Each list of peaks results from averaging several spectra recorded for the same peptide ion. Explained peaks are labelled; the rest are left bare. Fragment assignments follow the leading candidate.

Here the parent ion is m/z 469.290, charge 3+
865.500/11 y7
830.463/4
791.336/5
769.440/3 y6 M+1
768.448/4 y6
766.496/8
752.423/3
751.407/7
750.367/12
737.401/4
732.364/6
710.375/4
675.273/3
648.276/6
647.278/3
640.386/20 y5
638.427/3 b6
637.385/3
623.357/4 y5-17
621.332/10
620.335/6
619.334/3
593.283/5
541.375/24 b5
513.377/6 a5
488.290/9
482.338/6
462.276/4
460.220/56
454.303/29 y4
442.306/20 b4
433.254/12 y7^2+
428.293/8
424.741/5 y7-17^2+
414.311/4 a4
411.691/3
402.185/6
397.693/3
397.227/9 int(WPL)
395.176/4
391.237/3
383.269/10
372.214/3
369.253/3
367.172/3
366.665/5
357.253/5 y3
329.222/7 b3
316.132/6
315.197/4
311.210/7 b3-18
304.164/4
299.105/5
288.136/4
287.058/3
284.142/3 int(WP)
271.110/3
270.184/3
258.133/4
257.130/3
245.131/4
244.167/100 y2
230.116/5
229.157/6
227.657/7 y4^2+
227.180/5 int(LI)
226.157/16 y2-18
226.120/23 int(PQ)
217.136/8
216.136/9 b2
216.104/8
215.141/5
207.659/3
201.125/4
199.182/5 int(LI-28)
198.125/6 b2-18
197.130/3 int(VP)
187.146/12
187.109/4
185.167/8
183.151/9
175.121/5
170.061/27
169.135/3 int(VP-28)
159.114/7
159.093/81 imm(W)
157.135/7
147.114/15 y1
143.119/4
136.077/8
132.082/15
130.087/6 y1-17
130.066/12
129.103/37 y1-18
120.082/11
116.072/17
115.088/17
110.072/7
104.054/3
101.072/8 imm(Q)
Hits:
  SKLIVPQWPLPK (near certain, 99%)
Modified residues: none
Calculated mass: 1404.8493 Da
Cleavages seen: 10 of 11
Order taken from the database: S1-K2

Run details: Material from Escherichia coli was analysed. Which fragmentation method? HCD.